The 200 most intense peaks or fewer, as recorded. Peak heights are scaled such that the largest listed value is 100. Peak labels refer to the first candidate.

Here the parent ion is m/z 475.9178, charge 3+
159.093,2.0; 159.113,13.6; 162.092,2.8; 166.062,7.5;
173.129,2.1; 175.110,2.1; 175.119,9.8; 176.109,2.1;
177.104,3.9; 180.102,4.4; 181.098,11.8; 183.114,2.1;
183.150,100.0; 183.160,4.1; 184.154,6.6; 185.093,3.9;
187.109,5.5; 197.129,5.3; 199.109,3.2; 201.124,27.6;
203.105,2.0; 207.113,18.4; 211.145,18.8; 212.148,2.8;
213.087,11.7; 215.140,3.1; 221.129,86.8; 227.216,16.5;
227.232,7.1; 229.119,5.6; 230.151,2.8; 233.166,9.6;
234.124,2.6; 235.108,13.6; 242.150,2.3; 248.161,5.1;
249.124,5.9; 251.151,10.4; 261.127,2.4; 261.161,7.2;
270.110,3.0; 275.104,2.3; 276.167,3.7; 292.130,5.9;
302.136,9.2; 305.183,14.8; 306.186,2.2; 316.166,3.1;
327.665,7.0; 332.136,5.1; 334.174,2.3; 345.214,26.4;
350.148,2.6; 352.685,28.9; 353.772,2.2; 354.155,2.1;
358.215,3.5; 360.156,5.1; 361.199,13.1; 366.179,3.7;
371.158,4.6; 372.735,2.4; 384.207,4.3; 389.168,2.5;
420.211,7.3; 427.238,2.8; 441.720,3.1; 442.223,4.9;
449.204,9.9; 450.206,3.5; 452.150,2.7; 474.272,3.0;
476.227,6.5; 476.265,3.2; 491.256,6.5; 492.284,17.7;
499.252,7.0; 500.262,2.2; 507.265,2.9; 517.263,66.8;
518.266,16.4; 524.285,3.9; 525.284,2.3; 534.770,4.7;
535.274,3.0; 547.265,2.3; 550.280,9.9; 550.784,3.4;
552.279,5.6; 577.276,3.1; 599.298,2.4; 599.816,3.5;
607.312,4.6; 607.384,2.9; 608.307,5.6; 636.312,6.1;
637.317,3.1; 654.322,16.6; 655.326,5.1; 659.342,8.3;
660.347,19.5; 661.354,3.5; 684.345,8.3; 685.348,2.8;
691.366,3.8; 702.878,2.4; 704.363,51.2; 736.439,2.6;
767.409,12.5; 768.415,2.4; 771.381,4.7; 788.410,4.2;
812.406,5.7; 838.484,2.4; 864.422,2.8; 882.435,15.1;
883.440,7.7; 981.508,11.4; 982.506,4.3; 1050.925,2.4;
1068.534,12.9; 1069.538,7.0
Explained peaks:
- 183.15: a2
- 517.26: y5
- 211.15: b2
- 654.32: y6
- 518.27: y5 M+1
- 882.44: y8
- 305.18: y3
- 1068.53: y10
- 767.41: y7
- 981.51: y9
- 449.20: int FSVD
- 302.14: int SVD
- 659.34: b6
- 883.44: y8 M+1
- 420.21: y4
- 499.25: y5-H2O
- 1069.54: y10 M+1
- 327.67: y6²⁺
- 184.15: a2 M+1
- 491.26: y9²⁺
- 636.31: y6-H2O
- 552.28: b10-H2O²⁺
- 608.31: y11²⁺
- 655.33: y6 M+1
- 248.16: y2
- 534.77: y10²⁺
- 371.16: int PDGT
- 982.51: y9 M+1
- 384.21: y7²⁺
- 366.18: int DIH
- 450.21: int FSVD M+1
- 358.22: b3
- 637.32: y6-H2O M+1
- 441.72: y8²⁺
- 270.11: int PDG
- 535.27: y10²⁺ M+1
- 864.42: y8-H2O
- 212.15: b2 M+1
- 427.24: b4-H2O
- 230.15: y2-H2O
- 350.15: int HPD
- 599.30: y11-H2O²⁺
- 768.42: y7 M+1
- 306.19: y3 M+1
Candidate peptides:
#1 PIFSVDIHPDGTK	99%
PTMs: none; Elemental formula: C65H100N16O20; Error: +1.1 ppm; Matched intensity: 42%; Backbone bonds with an ion: 10 of 12; From protein: Protein HIRA (hira, A2CEX6); Organism: Danio rerio; Observed mass: 1424.732 Da; Stretches of unproven order: P1-I2, T12-K13

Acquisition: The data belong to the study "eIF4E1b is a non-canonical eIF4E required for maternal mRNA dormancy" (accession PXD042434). The sample under study is from Danio rerio. The study asks how the germline-specific cap-binding protein eIF4E1b stores and represses maternal mRNAs in zebrafish. Interaction partners were identified by anti-GFP immunoprecipitation with mass spectrometry from oocytes and embryos expressing GFP-tagged eIF4E1b or eIF4E1c, with wild-type lysates as bead controls. TMT proteomics of embryo stages and proteomics of mutant gonads were also performed. Protease: trypsin. The experiment used HCD for fragmentation.